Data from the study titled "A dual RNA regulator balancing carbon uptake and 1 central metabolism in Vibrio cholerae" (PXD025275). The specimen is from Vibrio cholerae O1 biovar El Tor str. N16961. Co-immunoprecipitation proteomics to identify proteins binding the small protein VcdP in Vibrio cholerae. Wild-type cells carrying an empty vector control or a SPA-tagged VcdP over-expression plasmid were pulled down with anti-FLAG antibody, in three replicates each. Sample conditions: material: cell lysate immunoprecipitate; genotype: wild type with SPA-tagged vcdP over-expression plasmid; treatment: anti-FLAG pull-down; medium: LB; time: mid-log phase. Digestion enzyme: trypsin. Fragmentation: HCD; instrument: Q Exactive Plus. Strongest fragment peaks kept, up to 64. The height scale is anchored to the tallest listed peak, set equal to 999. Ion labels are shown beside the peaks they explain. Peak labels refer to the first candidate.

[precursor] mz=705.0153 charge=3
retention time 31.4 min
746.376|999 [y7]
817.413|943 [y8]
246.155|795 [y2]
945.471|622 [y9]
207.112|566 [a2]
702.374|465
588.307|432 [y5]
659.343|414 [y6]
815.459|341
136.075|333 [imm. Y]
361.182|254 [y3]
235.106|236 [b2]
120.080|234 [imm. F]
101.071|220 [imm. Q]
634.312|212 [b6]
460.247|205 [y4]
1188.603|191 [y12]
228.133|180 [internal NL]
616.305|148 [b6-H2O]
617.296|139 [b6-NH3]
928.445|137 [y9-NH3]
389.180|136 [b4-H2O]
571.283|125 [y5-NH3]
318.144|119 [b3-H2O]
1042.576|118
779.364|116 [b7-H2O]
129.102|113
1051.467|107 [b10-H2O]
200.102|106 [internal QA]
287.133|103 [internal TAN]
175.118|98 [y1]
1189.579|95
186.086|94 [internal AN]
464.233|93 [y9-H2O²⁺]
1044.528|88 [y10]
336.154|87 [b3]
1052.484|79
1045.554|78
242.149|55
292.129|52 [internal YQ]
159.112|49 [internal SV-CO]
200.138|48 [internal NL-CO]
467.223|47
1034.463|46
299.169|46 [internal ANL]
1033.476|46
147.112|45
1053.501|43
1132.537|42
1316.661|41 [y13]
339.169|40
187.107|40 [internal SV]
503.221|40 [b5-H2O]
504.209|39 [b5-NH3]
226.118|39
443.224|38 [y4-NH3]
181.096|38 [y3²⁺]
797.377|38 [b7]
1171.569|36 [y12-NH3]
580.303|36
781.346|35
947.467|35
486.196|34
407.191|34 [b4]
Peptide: SFTANLYQGSVQASAQVDAR
Estimated confidence: 99%
Not ruled out: none found
Mods: none
Calculated mass: 2112.0236 Da
Precursor mass error: +0.2 ppm
Intensity explained: 83%
Bond coverage: 16 of 19
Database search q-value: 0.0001
Species: Vibrio cholerae
Stretches of unproven order: S1-F2, N5-L6, G9-S10